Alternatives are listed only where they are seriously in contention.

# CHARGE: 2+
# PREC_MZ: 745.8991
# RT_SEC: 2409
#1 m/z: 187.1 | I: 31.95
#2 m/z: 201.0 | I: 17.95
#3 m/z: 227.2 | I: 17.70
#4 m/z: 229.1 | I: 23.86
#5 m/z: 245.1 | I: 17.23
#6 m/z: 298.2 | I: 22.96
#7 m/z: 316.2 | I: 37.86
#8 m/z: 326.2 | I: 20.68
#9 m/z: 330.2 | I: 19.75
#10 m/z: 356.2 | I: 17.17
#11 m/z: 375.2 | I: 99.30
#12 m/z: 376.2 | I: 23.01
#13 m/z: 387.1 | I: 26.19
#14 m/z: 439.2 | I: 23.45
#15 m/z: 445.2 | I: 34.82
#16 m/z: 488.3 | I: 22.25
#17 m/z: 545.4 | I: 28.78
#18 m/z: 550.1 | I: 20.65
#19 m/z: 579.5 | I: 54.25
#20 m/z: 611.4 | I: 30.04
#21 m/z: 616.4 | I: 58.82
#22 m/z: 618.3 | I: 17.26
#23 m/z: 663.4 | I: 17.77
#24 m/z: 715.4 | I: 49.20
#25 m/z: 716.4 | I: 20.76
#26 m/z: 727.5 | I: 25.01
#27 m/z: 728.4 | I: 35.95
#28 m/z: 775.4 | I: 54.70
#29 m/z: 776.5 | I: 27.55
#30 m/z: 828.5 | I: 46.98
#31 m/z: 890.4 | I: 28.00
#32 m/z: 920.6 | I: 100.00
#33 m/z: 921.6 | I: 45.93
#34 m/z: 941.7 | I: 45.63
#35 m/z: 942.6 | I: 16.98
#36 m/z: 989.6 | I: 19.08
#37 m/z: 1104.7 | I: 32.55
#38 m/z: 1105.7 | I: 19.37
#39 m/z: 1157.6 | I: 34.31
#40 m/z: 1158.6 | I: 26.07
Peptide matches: {"ADEAYLLVAGLPMK": 0.99}
Mods: none | Calculated mass: 1489.7851 Da | Order taken from the database: A1-D2, P12-K14
Assignments: b2 at 187.1 | b3-H2O at 298.2 | b3 at 316.2 | y3 at 375.2 | y3 isotope at 376.2 | b4 at 387.1 | y4 at 488.3 | y5 at 545.4 | b5 at 550.1 | y6 at 616.4 | b6 at 663.4 | y7 at 715.4 | y7 isotope at 716.4 | y8 at 828.5 | y9 at 941.7 | y9 isotope at 942.6 | y10 at 1104.7 | y10 isotope at 1105.7

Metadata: Proteolytic enzyme: trypsin. Which instrument and fragmentation? Orbitrap Fusion Lumos and HCD. Fragment tolerance: 0.5 m/z.